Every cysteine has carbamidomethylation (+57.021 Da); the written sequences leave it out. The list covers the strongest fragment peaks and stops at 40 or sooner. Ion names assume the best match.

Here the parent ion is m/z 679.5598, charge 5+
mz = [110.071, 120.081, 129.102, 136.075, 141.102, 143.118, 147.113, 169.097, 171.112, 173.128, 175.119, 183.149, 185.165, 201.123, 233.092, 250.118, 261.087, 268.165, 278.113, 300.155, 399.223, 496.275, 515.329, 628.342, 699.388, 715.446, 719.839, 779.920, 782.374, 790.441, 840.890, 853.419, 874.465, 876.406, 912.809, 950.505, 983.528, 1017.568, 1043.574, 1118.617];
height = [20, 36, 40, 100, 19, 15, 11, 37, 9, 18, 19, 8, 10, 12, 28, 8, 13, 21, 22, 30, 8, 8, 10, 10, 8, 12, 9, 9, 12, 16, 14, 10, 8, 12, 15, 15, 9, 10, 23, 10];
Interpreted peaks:
* 110.07 = imm H
* 120.08 = imm F
* 136.08 = imm Y
* 141.10 = PA-CO internal
* 143.12 = AV-CO internal
* 169.10 = PA internal
* 171.11 = AV internal
* 173.13 = SL-CO internal
* 175.12 = y1
* 201.12 = SL internal
* 250.12 = a2
* 261.09 = b2-NH3
* 268.17 = PAV internal
* 278.11 = b2
* 399.22 = AVID internal
* 496.28 = PAVID internal
* 628.34 = y11++
* 790.44 = y7
* 874.47 = y22+++
* 912.81 = y23+++
* 950.51 = y24+++
* 983.53 = y25+++
* 1017.57 = y9
* 1043.57 = y18++
* 1118.62 = y10
Possible peptides:
#1 YNPAVIDFEMKPIHEILQHTNLGSLETKR (prob. 90%)
Molecular formula: C152H241N41O45S
Monoisotopic mass: 3392.7551 Da
Matched intensity: 68%
Cleavages seen: 11 of 28
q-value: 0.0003
Neutral mass: 3392.763 Da

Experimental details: Proteolytic enzyme: trypsin. Measurements were performed with Q Exactive HF-X as the instrument.